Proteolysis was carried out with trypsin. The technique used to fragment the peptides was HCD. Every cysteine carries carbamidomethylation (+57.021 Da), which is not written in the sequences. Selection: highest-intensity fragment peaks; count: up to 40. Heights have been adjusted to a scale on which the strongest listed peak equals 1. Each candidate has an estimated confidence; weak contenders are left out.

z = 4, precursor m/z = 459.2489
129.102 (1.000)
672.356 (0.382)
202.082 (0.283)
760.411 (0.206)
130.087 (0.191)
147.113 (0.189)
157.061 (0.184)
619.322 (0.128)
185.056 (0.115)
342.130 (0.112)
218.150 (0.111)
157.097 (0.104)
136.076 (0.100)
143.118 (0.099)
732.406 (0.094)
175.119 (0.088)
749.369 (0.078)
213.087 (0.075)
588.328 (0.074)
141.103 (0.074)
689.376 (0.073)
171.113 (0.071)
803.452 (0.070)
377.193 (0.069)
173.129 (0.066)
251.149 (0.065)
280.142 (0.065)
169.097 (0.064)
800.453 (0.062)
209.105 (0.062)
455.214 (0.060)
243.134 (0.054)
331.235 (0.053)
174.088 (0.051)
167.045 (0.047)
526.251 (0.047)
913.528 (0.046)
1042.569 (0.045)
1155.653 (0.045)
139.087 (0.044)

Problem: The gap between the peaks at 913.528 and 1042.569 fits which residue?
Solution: Difference 129.041, in line with glutamate (E) (residue mass 129.043).

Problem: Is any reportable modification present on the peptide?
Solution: No, there is none to report.

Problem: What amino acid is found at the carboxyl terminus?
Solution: Lysine, K.

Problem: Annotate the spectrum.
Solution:
mz,ion
147.113,y1 +K
218.150,y2 +A
331.235,y3 +L
672.356,y6 +PDE
800.453,y7 +K
913.528,y8 +I
1042.569,y9 +E
1155.653,y10 +L
202.082,b2 +SN
129.102,y1-H2O
130.087,y1-NH3
185.056,b2-NH3
174.088,a2
280.142,int. AAH
342.130,int. PDE
377.193,int. PAAH
455.214,int. PDEL
526.251,int. PDELA
619.322,int. PAAHLE

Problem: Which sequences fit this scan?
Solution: SNTPAAHLEIKPDELAK, 99%

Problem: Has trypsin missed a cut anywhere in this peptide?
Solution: No, none.

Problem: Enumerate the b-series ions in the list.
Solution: b2.

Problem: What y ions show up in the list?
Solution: y1, y2, y3, y6, y7, y8, y9 and y10.

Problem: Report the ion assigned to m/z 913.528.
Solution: Peak at m/z 913.528, assigned y8: the last 8 residues (IKPDELAK), charge 1+.